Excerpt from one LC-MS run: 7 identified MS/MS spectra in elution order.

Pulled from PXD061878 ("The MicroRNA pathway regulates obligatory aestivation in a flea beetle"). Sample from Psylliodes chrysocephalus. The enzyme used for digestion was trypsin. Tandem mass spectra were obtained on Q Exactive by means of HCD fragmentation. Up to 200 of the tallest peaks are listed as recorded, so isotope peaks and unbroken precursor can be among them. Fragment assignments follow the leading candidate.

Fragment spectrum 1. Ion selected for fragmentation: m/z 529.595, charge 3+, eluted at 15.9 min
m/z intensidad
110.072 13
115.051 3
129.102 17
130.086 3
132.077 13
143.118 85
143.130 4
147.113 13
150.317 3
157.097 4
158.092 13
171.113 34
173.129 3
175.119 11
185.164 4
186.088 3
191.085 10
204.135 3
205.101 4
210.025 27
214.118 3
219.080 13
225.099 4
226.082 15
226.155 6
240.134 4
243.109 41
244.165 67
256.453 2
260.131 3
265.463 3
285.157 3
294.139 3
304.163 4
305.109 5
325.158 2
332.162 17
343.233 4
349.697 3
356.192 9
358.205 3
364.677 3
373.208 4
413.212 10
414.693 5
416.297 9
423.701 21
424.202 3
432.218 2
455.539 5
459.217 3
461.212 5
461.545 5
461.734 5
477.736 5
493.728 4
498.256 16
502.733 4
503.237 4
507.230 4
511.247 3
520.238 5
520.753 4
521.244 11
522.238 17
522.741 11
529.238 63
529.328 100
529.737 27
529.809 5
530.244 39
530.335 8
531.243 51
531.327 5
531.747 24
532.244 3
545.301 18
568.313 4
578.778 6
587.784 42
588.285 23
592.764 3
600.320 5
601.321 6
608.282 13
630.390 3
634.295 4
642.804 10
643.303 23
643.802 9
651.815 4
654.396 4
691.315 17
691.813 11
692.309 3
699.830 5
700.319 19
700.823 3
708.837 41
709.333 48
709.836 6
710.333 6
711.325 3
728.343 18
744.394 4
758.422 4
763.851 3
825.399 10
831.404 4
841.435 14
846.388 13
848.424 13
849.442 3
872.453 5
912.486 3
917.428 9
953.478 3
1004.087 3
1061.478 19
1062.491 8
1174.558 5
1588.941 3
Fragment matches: y1 = 175.119, y5 = 608.282, y6 = 709.333, y7 = 846.388, y7^2 = 423.701, y8 = 917.428, y8^2 = 459.217, y9^2 = 502.733, y10 = 1061.478, y10^2 = 531.243, y11 = 1174.558, y11^2 = 587.784, y12^2 = 651.815, y13^2 = 708.837, b2 = 171.113, b3 = 285.157, b4 = 413.212, y1-17 = 158.092, y4-18 = 503.237, y6-18 = 691.315, y7-18^2 = 414.693, y9-18^2 = 493.728, y10-18^2 = 522.238, y11-18^2 = 578.778, y12-18^2 = 642.804, y12-17^2 = 643.303, y13-18^2 = 699.830, y13-17^2 = 700.319, a2 = 143.118, internal VN = 214.118, internal NQ = 243.109, internal NQL = 356.192, immonium H = 110.072, y7^2+i = 424.202, y10-18^2+i = 522.741, y10^2+i = 531.747, y11^2+i = 588.285, y12-17^2+i = 643.802, y13-17^2+i = 700.823, y6+i = 710.333, y10+i = 1062.491
Sequence: AVNQLGSAHTSSC[Carbamidomethyl]VR
Confidence in the match: 99%
Matched intensity: 47%; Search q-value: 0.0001; Precursor neutral mass: 1585.763 Da

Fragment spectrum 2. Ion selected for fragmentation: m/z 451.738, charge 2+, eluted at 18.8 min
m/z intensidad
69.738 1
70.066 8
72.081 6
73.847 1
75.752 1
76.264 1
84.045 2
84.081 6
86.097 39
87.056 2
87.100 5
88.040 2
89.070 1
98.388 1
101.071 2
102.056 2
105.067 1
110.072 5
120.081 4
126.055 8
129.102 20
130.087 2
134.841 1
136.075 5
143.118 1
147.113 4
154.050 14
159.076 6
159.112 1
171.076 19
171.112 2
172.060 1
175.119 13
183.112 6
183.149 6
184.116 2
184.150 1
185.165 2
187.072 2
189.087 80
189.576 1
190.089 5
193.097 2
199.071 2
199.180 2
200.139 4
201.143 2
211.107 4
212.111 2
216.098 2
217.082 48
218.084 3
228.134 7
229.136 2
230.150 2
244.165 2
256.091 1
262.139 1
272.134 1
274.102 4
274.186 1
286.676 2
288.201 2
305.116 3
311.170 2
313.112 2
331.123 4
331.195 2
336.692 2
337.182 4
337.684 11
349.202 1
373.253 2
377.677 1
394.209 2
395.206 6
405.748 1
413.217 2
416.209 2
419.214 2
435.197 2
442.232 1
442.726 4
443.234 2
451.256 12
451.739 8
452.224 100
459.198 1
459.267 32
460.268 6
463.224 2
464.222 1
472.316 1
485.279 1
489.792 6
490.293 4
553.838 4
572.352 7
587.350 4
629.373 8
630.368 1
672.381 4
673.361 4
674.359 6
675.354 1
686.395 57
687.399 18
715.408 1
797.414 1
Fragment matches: y1 = 175.119, y2 = 288.201, y4 = 459.267, y5 = 572.352, y5^2 = 286.676, y6 = 629.373, y7 = 686.395, b2 = 217.082, b3 = 274.102, b4 = 331.123, b2-18 = 199.071, b3-18 = 256.091, b4-18 = 313.112, a2 = 189.087, precursor^2 = 451.739, internal GL-28 = 143.118, internal EG-28 = 159.076, internal GL = 171.112, internal EG = 187.072, internal NI-28 = 200.139, internal NI = 228.134, immonium E-18 = 84.045, immonium L/I = 86.097, immonium N = 87.056, immonium E = 102.056, immonium L/I+i = 87.100, a2+i = 190.089, b2+i = 218.084, internal NI+i = 229.136, y4+i = 460.268, y7+i = 687.399
Sequence: SEGGLGNIR
Confidence in the match: 99%
Matched intensity: 51%; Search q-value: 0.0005; Precursor neutral mass: 901.461 Da

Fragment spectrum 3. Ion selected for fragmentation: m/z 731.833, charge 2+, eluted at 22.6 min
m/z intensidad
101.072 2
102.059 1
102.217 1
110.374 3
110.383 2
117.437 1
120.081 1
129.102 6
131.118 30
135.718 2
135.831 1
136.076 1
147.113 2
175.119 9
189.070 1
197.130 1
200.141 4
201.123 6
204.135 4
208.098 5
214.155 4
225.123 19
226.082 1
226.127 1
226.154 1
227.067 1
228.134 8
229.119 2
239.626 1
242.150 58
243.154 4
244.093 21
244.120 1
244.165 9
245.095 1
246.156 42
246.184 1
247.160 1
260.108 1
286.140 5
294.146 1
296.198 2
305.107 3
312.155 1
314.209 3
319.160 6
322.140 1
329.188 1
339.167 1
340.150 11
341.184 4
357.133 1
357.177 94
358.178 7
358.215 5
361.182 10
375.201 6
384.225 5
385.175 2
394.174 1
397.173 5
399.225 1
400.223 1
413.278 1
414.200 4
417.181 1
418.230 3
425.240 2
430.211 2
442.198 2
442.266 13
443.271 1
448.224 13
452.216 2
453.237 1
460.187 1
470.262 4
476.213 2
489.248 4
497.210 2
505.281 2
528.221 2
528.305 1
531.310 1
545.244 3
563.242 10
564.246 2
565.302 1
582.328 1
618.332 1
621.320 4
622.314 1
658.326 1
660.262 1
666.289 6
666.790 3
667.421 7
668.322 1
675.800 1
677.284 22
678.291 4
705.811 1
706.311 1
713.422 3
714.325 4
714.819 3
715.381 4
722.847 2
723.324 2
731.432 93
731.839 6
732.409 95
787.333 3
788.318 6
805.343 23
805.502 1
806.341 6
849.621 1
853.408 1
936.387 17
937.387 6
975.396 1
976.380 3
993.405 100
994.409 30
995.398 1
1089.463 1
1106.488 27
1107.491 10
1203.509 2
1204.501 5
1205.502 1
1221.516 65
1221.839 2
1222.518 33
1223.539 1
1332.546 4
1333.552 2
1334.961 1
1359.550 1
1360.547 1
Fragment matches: y1 = 175.119, y2 = 246.156, y3 = 361.182, y4 = 476.213, y5 = 563.242, y6 = 677.284, y7 = 805.343, y8 = 936.387, y9 = 993.405, y9^2 = 497.210, y10 = 1106.488, y11 = 1221.516, b2 = 242.150, b3 = 357.177, b4 = 470.262, b6 = 658.326, y6-17 = 660.262, y7-18 = 787.333, y7-17 = 788.318, y7-18^2 = 394.174, y8-17^2 = 460.187, y9-18 = 975.396, y9-17 = 976.380, y10-17 = 1089.463, y11-18 = 1203.509, y12-17 = 1332.546, y12-18^2 = 666.289, b2-17 = 225.123, b3-18 = 339.167, b3-17 = 340.150, b4-17 = 453.237, a2 = 214.155, a4 = 442.266, precursor-17^2 = 723.324, internal GM = 189.070, internal DI-28 = 201.123, internal DI = 229.119, internal QD = 244.093, internal MQ = 260.108, internal DIG = 286.140, internal QDIG = 414.200, internal DIGM = 417.181, internal IGMQ = 430.211, immonium Q = 101.072, b2-17+i = 226.127, b2+i = 243.154, internal QD+i = 245.095, y2+i = 247.160, b3+i = 358.178, a4+i = 443.271, y5+i = 564.246, y12-18^2+i = 666.790, y6+i = 678.291, y7+i = 806.341, y8+i = 937.387, y9+i = 994.409, y10+i = 1107.491, y11+i = 1222.518, y12-17+i = 1333.552
Sequence: LQDIGMQNSDDAR
Confidence in the match: 99%
Matched intensity: 63%; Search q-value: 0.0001; Precursor neutral mass: 1461.651 Da

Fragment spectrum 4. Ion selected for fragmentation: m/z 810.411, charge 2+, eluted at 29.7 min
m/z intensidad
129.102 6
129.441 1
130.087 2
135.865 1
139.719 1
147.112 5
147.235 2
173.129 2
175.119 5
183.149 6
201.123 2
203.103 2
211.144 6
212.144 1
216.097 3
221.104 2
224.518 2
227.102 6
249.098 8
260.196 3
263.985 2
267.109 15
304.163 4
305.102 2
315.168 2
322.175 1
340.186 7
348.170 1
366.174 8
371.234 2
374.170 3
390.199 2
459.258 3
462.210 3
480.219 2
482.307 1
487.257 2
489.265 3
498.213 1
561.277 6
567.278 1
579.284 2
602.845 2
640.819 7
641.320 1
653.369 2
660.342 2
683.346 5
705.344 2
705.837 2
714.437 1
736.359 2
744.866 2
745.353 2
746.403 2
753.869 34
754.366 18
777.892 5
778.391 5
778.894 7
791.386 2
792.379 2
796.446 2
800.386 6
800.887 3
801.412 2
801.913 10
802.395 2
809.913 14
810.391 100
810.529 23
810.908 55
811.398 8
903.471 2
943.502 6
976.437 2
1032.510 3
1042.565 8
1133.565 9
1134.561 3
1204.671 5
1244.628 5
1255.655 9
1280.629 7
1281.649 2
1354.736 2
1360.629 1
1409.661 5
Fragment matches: y1 = 147.112, y2 = 260.196, y7 = 903.471, y8 = 1032.510, y9 = 1133.565, y9^2 = 567.278, y10 = 1280.629, y10^2 = 640.819, y11 = 1409.661, y11^2 = 705.344, y12^2 = 753.869, b2 = 211.144, b3 = 340.186, b4 = 487.257, b11 = 1360.629, y1-18 = 129.102, y1-17 = 130.087, y3-17 = 371.234, y12-18^2 = 744.866, y12-17^2 = 745.353, b3-18 = 322.175, a2 = 183.149, a4 = 459.258, precursor-18^2 = 801.412, internal PEF = 374.170, y10^2+i = 641.320, y12^2+i = 754.366, y9+i = 1134.561
Sequence: LPEFTEEEKEQLK
Confidence in the match: 99%
Matched intensity: 27%; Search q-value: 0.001; Precursor neutral mass: 1618.807 Da

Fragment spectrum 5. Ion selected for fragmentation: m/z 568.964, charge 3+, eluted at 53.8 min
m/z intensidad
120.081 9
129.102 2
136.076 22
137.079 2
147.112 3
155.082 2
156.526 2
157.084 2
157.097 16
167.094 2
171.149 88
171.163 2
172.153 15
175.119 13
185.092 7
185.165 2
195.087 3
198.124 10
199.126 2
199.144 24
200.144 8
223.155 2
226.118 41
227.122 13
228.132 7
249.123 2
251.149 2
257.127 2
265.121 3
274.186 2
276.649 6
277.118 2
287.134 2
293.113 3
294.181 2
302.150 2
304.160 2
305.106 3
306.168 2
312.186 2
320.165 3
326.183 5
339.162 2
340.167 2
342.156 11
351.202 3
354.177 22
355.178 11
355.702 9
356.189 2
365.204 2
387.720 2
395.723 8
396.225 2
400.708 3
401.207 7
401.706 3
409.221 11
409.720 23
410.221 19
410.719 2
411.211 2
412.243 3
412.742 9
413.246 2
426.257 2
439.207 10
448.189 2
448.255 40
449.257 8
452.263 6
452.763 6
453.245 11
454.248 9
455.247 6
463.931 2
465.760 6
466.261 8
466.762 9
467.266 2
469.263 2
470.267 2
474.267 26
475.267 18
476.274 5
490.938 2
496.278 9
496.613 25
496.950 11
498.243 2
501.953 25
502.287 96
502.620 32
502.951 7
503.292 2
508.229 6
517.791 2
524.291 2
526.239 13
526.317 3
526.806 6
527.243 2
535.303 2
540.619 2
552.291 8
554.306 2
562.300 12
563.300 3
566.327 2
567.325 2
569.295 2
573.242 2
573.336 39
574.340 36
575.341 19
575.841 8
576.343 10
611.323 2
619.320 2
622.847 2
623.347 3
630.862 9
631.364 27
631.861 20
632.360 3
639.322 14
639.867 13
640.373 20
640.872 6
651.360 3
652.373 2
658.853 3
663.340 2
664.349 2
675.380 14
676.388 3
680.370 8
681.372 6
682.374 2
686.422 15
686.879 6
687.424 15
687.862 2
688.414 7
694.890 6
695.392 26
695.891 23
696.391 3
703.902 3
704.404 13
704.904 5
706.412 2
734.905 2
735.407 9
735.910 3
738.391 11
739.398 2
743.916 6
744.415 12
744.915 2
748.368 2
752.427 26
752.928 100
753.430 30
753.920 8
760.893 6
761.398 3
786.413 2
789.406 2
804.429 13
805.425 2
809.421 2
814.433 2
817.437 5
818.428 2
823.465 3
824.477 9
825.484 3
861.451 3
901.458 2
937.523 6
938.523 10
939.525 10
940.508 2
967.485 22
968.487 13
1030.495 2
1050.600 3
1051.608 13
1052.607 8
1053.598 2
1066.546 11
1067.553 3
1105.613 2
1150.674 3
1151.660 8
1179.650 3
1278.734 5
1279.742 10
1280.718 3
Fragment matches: y1 = 147.112, y2 = 294.181, y3 = 351.202, y4 = 448.255, y5 = 562.300, y6 = 675.380, y7 = 804.429, y8 = 967.485, y9 = 1066.546, y11^2 = 658.853, y13^2 = 760.893, y14^2 = 809.421, b2 = 185.092, b5 = 526.239, b6 = 639.322, b6^2 = 320.165, b7 = 738.391, b8 = 901.458, b9 = 1030.495, y1-18 = 129.102, y7-18 = 786.413, b5-18 = 508.229, a2 = 157.097, a5 = 498.243, immonium F = 120.081, immonium Y = 136.076, immonium Y+i = 137.079, y4+i = 449.257, b5+i = 527.243, y5+i = 563.300, y6+i = 676.388, b7+i = 739.398, y13^2+i = 761.398, y7+i = 805.425, y8+i = 968.487, y9+i = 1067.553
Sequence: SPFGHIVYELNPGFK
Confidence in the match: 99%
Matched intensity: 16%; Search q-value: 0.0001; Precursor neutral mass: 1703.870 Da
Probable second peptide in the scan: VVPQQVLNHLVGLER/3 at m/z 567.67, with y1 = 175.119, b2 = 199.144, y2 = 304.160, y4 = 474.267, y5 = 573.336, y6 = 686.422, y8 = 937.523, y9 = 1050.600

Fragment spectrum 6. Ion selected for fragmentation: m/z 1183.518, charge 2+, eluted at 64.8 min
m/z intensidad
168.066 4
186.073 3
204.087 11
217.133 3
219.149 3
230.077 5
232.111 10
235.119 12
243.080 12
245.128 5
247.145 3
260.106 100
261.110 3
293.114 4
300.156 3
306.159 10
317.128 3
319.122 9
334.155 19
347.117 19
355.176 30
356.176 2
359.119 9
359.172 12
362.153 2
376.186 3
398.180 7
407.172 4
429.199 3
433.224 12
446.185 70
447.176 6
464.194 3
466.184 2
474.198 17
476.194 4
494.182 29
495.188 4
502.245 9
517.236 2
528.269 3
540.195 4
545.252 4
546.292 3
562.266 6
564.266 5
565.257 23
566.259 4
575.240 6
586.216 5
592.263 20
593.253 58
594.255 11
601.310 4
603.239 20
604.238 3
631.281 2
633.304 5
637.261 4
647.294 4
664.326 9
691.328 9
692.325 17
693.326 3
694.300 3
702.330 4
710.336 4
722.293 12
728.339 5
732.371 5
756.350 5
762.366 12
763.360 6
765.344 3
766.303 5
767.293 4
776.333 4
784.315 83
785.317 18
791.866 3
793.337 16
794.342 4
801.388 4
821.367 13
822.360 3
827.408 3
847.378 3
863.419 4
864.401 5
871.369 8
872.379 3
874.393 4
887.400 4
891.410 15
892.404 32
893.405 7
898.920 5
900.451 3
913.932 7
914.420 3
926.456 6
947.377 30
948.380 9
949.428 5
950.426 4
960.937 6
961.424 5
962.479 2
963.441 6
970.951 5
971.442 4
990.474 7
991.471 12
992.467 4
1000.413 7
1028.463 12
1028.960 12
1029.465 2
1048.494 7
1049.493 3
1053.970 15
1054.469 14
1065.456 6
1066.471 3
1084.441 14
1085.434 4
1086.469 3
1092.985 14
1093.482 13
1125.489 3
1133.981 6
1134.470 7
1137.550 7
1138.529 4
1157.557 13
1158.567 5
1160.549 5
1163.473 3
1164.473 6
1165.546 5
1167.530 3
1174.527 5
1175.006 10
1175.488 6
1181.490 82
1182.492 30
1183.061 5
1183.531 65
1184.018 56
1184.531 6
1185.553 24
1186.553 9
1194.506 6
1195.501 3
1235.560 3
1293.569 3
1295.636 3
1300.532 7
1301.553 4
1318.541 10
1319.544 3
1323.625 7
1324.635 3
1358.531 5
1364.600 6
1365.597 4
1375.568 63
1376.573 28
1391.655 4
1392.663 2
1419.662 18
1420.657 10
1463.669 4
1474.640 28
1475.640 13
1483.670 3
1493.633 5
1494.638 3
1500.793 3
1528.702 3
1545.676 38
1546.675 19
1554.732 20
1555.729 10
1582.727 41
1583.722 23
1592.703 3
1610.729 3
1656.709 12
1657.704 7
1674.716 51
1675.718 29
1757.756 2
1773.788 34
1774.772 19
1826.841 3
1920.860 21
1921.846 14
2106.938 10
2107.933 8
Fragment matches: y4 = 540.195, y6 = 784.315, y7 = 947.377, y8 = 1084.441, y9 = 1181.490, y10 = 1318.541, y11 = 1375.568, y12 = 1474.640, y13 = 1545.676, y14 = 1674.716, y15 = 1773.788, y15^2 = 887.400, y16 = 1920.860, y16^2 = 960.937, y17 = 2106.938, y17^2 = 1053.970, y18^2 = 1133.981, b2 = 260.106, b3 = 446.185, b4 = 593.253, b5 = 692.325, b6 = 821.367, b7 = 892.404, b8 = 991.471, b9 = 1048.494, b10 = 1185.553, b12 = 1419.662, b12^2 = 710.336, b13 = 1582.727, b13^2 = 791.866, b15 = 1826.841, b15^2 = 913.932, b16^2 = 970.951, b17^2 = 1028.463, b18^2 = 1092.985, y2-18 = 293.114, y6-18 = 766.303, y6-17 = 767.293, y9-18 = 1163.473, y9-17 = 1164.473, y10-18 = 1300.532, y11-17 = 1358.531, y14-18 = 1656.709, b4-18 = 575.240, b7-18 = 874.393, b10-18 = 1167.530, a2 = 232.111, a4 = 565.257, a5 = 664.326, a10 = 1157.557, a13 = 1554.732, precursor-18^2 = 1174.527, precursor-17^2 = 1175.006, internal PF-28 = 217.133, internal FV-28 = 219.149, internal ND = 230.077, internal HP = 235.119, internal PF = 245.128, internal FV = 247.145, internal VEA = 300.156, internal WF-28 = 306.159, internal C[Carbamidomethyl]W-28 = 319.122, internal WF = 334.155, internal C[Carbamidomethyl]W = 347.117, internal NDE = 359.119, internal PFN = 359.172, internal FVE = 376.186, internal PHY = 398.180, internal GHPH = 429.199, internal WFV = 433.224, internal PFND = 474.198, internal C[Carbamidomethyl]WF = 494.182, internal HYPF = 545.252, internal WFVE = 562.266, internal PFNDE = 603.239, internal PHYPFN = 756.350, b2+i = 261.110, internal C[Carbamidomethyl]WF+i = 495.188, a4+i = 566.259, b4+i = 594.255, internal PFNDE+i = 604.238, b5+i = 693.326, y6+i = 785.317, b7+i = 893.405, y7+i = 948.380, b8+i = 992.467, b17^2+i = 1028.960, b17^2+2i = 1029.465, b9+i = 1049.493, y17^2+i = 1054.469, b18^2+i = 1093.482, a10+i = 1158.567, y9+i = 1182.492, b10+i = 1186.553, y10+i = 1319.544, y11+i = 1376.573, b12+i = 1420.657, y12+i = 1475.640, y13+i = 1546.675, a13+i = 1555.729, b13+i = 1583.722, y14-18+i = 1657.704, y14+i = 1675.718, y17+i = 2107.933
Sequence: VC[Carbamidomethyl]WFVEAVGHPHYPFNDEY
Confidence in the match: 99%
Matched intensity: 72%; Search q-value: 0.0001; Precursor neutral mass: 2365.021 Da

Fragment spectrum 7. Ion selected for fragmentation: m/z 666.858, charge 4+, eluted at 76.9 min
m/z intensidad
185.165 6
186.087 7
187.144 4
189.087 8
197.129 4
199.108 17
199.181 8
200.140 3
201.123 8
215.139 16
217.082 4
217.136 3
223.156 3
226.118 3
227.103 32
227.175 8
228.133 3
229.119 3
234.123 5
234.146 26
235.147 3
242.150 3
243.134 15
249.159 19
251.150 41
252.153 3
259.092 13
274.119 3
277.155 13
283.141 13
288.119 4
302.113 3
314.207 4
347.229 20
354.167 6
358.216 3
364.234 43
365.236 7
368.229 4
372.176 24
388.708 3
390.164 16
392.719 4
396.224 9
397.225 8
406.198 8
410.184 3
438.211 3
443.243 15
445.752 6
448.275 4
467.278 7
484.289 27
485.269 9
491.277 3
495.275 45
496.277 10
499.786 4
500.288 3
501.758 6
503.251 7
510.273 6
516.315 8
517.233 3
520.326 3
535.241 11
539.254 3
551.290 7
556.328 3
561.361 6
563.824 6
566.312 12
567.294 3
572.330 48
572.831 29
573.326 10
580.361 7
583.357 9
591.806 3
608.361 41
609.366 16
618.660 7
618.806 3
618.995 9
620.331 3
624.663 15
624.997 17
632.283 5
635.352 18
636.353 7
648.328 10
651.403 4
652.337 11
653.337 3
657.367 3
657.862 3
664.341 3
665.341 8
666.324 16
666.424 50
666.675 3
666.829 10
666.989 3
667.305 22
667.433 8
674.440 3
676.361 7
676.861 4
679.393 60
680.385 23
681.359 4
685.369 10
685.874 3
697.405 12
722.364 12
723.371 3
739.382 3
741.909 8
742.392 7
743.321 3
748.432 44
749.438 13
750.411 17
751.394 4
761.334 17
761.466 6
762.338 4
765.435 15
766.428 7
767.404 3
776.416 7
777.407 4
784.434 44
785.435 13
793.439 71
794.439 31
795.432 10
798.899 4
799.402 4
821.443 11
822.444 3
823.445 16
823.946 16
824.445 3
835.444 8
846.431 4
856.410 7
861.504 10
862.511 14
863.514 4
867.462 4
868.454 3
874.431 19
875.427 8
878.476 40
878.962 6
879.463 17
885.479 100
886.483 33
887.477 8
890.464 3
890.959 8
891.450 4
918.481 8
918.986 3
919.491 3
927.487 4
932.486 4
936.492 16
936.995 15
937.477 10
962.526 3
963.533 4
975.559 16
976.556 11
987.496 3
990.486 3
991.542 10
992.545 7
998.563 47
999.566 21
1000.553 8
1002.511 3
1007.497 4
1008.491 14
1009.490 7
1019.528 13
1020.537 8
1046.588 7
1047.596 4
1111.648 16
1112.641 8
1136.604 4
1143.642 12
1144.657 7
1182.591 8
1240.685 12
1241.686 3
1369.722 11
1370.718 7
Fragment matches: y2 = 234.146, y3 = 347.229, y4 = 484.289, y5 = 583.357, y6 = 697.405, y7 = 784.434, y7^2 = 392.719, y8 = 885.479, y8^2 = 443.243, y9 = 998.563, y9^2 = 499.786, y10 = 1111.648, y10^2 = 556.328, y11 = 1240.685, y12 = 1369.722, y12^2 = 685.369, y13^2 = 741.909, y14^2 = 823.445, y16^2 = 936.492, y16^3 = 624.663, b2 = 251.150, b3 = 364.234, b4 = 495.275, b5 = 608.361, b6 = 679.393, b7 = 793.439, b8^2 = 445.752, b9 = 1019.528, b9^2 = 510.273, b10 = 1182.591, b10^2 = 591.806, b15^2 = 890.464, y7-18 = 766.428, y7-17 = 767.404, y8-18 = 867.462, y8-17 = 868.454, y9-17^2 = 491.277, y12-18^2 = 676.361, y15-18^2 = 878.962, y15-17^2 = 879.463, y16-18^2 = 927.487, b7-17 = 776.416, b7-17^2 = 388.708, b9-17 = 1002.511, b9-17^2 = 501.758, b16-17^2 = 932.486, a2 = 223.156, a4 = 467.278, a5 = 580.361, a6 = 651.403, a9 = 991.542, internal AN = 186.087, internal LT-28 = 187.144, internal TS = 189.087, internal LT-18 = 197.129, internal PE-28 = 199.108, internal LL-28 = 199.181, internal LS = 201.123, internal LT = 215.139, internal PE = 227.103, internal LL = 227.175, internal LE = 243.134, internal YL-28 = 249.159, internal EE = 259.092, internal YL = 277.155, internal ANP = 283.141, internal LEE-18 = 354.167, internal LMI = 358.216, internal LEE = 372.176, internal PEY = 390.164, internal IANP = 396.224, internal EYL = 406.198, internal SNVH = 438.211, internal PEYL = 503.251, internal EYLE = 535.241, internal PEYLEE = 761.334, y2+i = 235.147, b2+i = 252.153, b3+i = 365.236, b4+i = 496.277, y9^2+i = 500.288, b5+i = 609.366, y16^3+i = 624.997, y12-18^2+i = 676.861, y12^2+i = 685.874, internal PEYLEE+i = 762.338, y7+i = 785.435, b7+i = 794.439, y14^2+i = 823.946, y14^2+2i = 824.445, y8+i = 886.483, y16^2+i = 936.995, a9+i = 992.545, y9+i = 999.566, b9+i = 1020.537, y11+i = 1241.686, y12+i = 1370.718
Sequence: LHLMIANPEYLEELLTSNVHLSK
Confidence in the match: 99%
Matched intensity: 61%; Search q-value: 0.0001; Precursor neutral mass: 2663.403 Da